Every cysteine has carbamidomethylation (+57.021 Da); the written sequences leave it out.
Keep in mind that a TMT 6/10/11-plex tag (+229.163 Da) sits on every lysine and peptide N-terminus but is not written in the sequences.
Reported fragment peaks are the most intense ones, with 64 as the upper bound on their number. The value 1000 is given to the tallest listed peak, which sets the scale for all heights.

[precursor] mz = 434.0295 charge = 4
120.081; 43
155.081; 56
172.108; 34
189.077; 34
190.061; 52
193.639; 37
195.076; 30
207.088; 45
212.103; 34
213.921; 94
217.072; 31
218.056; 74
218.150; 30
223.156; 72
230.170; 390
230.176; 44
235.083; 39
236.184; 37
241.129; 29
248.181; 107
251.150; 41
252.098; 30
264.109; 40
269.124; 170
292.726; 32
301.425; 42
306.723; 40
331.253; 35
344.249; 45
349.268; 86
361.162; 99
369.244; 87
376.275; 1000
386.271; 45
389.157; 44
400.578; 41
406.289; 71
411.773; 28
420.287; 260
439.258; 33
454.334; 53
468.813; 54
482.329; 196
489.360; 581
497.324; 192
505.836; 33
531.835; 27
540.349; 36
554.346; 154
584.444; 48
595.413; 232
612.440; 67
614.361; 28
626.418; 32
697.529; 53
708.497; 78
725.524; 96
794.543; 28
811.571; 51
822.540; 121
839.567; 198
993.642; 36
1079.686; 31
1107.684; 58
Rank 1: RILINPGNHLK
Estimated probability: 0.99
Competing matches: none found
PTMs: only the fixed ones
Elemental formula: C73[13C]8H139N21[15N]2O18
Mass error: +0.7 ppm
Matched intensity: 74%
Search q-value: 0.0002
Protein's organism: Mus musculus
Peak labels:
m/z 155.081: internal PG
m/z 193.639: b1 2+
m/z 212.103: internal NP
m/z 223.156: internal HL-CO
m/z 230.170: tag ion
m/z 251.150: internal HL
m/z 269.124: internal NPG
m/z 306.723: b3 2+
m/z 376.275: y1
m/z 386.271: b1
m/z 411.773: b5-NH3 2+
m/z 420.287: b5 2+
m/z 439.258: y6-NH3 2+
m/z 468.813: b6 2+
m/z 482.329: b2-NH3
m/z 489.360: y2
m/z 497.324: b7 2+
m/z 554.346: b8 2+
m/z 584.444: a3
m/z 595.413: b3-NH3
m/z 612.440: b3
m/z 614.361: b9-NH3 2+
m/z 626.418: y3
m/z 697.529: a4
m/z 708.497: b4-NH3
m/z 725.524: b4
m/z 811.571: a5
m/z 822.540: b5-NH3
m/z 839.567: b5
m/z 993.642: b7
m/z 1079.686: a8
m/z 1107.684: b8

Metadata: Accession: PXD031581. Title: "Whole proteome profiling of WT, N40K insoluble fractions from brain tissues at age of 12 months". The biological source of the sample is Mus musculus. Enzymatic digestion was performed using trypsin. Tandem mass spectra were obtained on Q Exactive HF by means of HCD fragmentation.